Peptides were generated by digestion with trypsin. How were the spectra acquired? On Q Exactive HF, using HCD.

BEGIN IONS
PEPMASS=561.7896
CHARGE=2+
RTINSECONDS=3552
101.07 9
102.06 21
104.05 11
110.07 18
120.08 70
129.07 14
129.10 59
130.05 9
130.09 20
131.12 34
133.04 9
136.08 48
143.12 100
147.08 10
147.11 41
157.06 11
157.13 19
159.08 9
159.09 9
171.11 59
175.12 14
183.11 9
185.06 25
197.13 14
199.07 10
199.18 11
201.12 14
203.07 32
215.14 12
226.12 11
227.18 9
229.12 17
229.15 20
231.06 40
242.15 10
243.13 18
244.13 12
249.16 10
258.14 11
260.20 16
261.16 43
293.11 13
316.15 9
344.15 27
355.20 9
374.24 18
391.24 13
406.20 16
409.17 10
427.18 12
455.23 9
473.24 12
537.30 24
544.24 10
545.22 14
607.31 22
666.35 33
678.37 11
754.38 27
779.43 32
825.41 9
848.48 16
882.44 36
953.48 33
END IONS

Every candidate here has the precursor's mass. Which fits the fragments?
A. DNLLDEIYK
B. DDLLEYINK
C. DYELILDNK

(B)
The counts of b and y ions that match are 1 for A, 8 for B and 2 for C.

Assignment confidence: very strong, 99%
Marked peaks: [(102.06, "immonium E"), (129.10, "y1-H2O"), (130.09, "y1-NH3"), (136.08, "immonium Y"), (147.11, "y1"), (203.07, "a2"), (231.06, "b2"), (244.13, "y2-NH3"), (261.16, "y2"), (316.15, "a3"), (344.15, "b3"), (374.24, "y3"), (406.20, "int(LEY)"), (537.30, "y4"), (666.35, "y5"), (779.43, "y6")]